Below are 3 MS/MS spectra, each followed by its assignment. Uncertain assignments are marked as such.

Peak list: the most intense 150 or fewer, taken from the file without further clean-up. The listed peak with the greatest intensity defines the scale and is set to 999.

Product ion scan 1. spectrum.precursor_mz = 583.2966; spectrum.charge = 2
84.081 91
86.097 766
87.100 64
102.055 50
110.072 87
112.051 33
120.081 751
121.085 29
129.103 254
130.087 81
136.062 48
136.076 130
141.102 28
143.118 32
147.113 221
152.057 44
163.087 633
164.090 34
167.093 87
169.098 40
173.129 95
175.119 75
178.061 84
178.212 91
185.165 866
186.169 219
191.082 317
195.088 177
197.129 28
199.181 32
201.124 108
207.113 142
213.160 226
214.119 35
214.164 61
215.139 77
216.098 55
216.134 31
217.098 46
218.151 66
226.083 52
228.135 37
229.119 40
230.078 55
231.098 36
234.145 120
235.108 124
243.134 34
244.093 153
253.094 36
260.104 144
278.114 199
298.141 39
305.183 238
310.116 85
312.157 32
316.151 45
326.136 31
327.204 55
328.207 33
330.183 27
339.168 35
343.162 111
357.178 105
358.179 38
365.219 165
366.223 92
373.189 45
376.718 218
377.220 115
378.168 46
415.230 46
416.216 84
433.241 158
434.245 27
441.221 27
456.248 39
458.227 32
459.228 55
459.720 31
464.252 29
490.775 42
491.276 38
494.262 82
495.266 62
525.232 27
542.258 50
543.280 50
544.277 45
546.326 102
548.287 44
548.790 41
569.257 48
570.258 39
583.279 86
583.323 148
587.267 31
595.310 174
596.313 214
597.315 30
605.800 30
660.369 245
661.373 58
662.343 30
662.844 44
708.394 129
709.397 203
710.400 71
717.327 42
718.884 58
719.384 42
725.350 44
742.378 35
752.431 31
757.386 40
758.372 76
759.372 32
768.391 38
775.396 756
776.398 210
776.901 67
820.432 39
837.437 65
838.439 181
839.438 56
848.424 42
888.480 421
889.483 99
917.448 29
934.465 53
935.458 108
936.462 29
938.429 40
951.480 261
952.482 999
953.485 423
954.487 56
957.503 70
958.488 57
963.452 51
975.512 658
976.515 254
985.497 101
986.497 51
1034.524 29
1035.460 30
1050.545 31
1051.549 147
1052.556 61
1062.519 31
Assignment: [Acetyl]-FSLDNLQASK at M+1
Est. probability: 0.90
Peaks accounted for: 86.097 immonium L/I | 775.396 y7 | 120.081 immonium F | 975.512 y9 | 888.480 y8 | 129.103 y1-H2O | 976.515 y9+i | 660.369 y6 | 305.183 y3 | 147.113 y1 | 776.398 y7+i | 433.241 y4 | 234.145 y2 | 343.162 int LDN | 546.326 y5 | 889.483 y8+i | 84.081 immonium K-NH3 | 416.216 y4-NH3 | 130.087 y1-NH3 | 758.372 y7-NH3 | 957.503 y9-H2O | 87.100 immonium L/I+i | 661.373 y6+i | 958.488 y9-NH3 | 415.230 y4-H2O | 316.151 int SLD | 757.386 y7-H2O | 456.248 int LDNL | 298.141 int SLD-H2O | 759.372 y7-NH3+i | 216.134 y2-H2O | 121.085 immonium F+i | 434.245 y4+i

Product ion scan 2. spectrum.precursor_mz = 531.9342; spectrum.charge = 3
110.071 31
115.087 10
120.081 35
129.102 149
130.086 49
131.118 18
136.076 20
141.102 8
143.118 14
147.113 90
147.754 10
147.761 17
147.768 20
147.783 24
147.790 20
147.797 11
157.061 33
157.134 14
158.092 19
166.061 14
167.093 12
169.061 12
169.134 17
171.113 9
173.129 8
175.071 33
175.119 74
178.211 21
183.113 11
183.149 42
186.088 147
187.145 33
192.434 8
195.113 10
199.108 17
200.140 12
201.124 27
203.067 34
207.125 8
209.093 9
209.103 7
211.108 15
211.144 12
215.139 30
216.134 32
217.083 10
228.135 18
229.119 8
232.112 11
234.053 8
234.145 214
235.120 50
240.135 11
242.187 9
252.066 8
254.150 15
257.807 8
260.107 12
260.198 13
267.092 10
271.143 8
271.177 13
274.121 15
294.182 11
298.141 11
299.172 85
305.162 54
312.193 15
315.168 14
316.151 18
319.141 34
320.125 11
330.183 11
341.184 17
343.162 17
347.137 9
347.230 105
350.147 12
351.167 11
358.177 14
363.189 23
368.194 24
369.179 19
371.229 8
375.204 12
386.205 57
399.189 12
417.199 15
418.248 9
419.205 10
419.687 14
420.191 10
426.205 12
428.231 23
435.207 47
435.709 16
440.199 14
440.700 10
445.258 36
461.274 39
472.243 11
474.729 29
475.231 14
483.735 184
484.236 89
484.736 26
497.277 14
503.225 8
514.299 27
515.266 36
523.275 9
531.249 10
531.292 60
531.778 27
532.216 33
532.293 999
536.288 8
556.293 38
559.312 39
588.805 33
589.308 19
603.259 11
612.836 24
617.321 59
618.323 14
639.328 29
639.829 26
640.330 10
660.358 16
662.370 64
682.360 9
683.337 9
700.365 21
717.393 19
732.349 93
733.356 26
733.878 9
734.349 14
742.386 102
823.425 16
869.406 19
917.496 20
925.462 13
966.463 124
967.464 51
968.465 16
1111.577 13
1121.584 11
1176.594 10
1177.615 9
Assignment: [Acetyl]-KQSELPPSFNNYK
Est. probability: 0.95
Peaks accounted for: 483.735 y8²⁺ | 129.102 y1-H2O | 966.463 y8 | 147.113 y1 | 484.236 y8²⁺+i | 299.172 b2 | 386.205 b3 | 967.464 y8+i | 130.086 y1-NH3 | 435.207 y7²⁺ | 515.266 b4 | 120.081 immonium F | 474.729 y8-H2O²⁺ | 639.328 y11-H2O²⁺ | 484.736 y8²⁺+2i | 639.829 y11-H2O²⁺+i | 368.194 b3-H2O | 363.189 b6²⁺ | 136.076 immonium Y | 369.179 b3-NH3 | 869.406 y7 | 343.162 y5²⁺ | 435.709 y7²⁺+i | 968.465 y8+2i | 475.231 y12³⁺ | 143.118 a1 | 271.177 a2 | 426.205 y7-H2O²⁺ | 640.330 y11-H2O²⁺+2i | 171.113 b1

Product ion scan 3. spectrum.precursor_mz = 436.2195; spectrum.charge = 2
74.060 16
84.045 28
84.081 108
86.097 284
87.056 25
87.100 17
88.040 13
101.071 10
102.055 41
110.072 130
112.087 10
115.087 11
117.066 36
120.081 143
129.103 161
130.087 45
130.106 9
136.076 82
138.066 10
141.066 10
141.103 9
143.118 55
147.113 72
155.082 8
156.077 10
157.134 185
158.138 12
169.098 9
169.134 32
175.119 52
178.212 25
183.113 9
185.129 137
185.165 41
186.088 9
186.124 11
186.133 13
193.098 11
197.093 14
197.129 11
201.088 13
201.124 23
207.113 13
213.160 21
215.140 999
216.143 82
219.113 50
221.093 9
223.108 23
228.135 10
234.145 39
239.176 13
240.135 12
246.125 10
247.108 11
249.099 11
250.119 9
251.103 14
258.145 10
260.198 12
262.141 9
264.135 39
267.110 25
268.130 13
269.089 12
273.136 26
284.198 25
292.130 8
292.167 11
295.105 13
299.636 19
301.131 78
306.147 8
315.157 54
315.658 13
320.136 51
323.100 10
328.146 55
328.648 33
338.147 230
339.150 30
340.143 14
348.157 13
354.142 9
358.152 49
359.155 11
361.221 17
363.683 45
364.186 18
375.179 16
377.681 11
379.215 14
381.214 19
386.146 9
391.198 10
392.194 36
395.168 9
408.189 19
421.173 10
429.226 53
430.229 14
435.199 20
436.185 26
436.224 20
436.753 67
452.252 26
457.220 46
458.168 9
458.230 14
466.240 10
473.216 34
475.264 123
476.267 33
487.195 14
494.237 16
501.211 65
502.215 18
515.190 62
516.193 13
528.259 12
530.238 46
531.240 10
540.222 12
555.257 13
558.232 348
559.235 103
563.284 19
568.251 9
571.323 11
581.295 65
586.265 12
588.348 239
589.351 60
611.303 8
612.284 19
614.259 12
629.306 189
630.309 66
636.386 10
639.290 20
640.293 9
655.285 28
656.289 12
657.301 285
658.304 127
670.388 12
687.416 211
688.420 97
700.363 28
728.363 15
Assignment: not identified

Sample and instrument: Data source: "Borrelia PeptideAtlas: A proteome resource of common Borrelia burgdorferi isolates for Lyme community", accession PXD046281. The specimen is from Borreliella burgdorferi.